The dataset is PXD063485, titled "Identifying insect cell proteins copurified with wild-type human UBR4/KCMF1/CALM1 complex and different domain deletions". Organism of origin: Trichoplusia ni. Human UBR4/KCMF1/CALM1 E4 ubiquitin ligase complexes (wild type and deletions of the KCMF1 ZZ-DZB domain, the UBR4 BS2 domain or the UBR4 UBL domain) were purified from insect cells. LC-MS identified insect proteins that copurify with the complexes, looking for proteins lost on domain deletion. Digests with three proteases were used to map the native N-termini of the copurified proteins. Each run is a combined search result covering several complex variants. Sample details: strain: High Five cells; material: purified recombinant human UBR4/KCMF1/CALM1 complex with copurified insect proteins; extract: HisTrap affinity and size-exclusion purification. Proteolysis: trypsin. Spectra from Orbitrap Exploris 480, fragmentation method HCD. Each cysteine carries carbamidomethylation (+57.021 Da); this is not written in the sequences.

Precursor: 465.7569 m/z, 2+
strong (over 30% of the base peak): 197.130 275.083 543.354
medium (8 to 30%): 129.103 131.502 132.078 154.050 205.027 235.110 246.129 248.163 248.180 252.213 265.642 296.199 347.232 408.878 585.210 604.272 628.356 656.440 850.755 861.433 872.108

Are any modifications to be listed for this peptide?
No, none.

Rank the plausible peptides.
NCIPVVTK [99%]

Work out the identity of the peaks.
{"y1-H2O": 129.103, "internal PV": 197.130, "y2": 248.163, "b2": 275.083, "internal PVV": 296.199, "y3": 347.232, "y5": 543.354, "y6": 656.440}

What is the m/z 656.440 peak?
m/z 656.440 is identified as y6, representing the last 6 residues (IPVVTK), charge 1+.

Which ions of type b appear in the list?
b2.

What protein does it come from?
Uncharacterized protein LOC113496067 (LOC113496067, A0A7E5VRR3), residues 1322 to 1329.

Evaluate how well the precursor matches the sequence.
Theoretical m/z = 465.7575, thus error = -1.3 ppm.